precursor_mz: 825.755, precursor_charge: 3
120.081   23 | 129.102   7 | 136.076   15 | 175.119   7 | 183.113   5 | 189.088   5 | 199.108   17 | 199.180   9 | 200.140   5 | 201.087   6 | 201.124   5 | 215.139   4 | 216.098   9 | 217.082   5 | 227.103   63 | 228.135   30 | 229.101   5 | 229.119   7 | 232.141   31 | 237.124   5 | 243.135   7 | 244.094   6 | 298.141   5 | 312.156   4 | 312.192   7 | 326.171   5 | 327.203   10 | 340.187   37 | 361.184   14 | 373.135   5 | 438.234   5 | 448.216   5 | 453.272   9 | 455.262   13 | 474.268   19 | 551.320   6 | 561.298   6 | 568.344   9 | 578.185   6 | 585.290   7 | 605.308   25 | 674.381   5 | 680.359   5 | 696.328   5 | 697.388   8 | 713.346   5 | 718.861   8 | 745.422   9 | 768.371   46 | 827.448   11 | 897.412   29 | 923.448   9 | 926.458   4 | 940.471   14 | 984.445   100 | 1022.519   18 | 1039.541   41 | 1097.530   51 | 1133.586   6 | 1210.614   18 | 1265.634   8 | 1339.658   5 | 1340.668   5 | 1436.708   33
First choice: LNVQLEENVPEIISEYMIEGR (high)
Modifications: none; Theoretical neutral mass: 2474.2363 Da; Matched intensity: 84%; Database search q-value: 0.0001; Order taken from the database: L1-N2, E7-N8
Interpreted peaks: {"y1": 175.119, "y2": 232.141, "y3": 361.184, "y4": 474.268, "y5": 605.308, "y6": 768.371, "y7": 897.412, "y8": 984.445, "y9": 1097.530, "y10": 1210.614, "y11": 1339.658, "y12": 1436.708, "y12++": 718.861, "b2": 228.135, "b3": 327.203, "b4": 455.262, "b5": 568.344, "b6": 697.388, "b8": 940.471, "b9": 1039.541, "b11": 1265.634, "b4-NH3": 438.234, "b5-NH3": 551.320, "b6-NH3": 680.359, "b8-NH3": 923.448, "b9-NH3": 1022.519, "a2": 200.140, "internal-IS-H2O": 183.113, "internal-SE-CO": 189.088, "internal-PE-CO": 199.108, "internal-IS": 201.124, "internal-LE-CO": 215.139, "internal-EN-CO": 216.098, "internal-SE": 217.082, "internal-PE": 227.103, "internal-LE": 243.135, "internal-EN": 244.094, "internal-VPE": 326.171, "internal-PEI": 340.187, "internal-EEN": 373.135, "internal-PEII": 453.272, "immonium Y": 136.076, "y11 isotope": 1340.668}
Probable co-eluting peptide: EMLGPTATLAGMGLDSSVALLTDGR, charge 3, m/z 826.09; its peaks: y4 448.216, y5 561.298, y6 674.381, y7 745.422, y11 1133.586

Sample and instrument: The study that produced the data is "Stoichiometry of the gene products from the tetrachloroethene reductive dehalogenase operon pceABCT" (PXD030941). The specimen is from Dehalobacter restrictus. The digestion used trypsin. Recorded with HCD fragmentation (instrument: Orbitrap Exploris 480).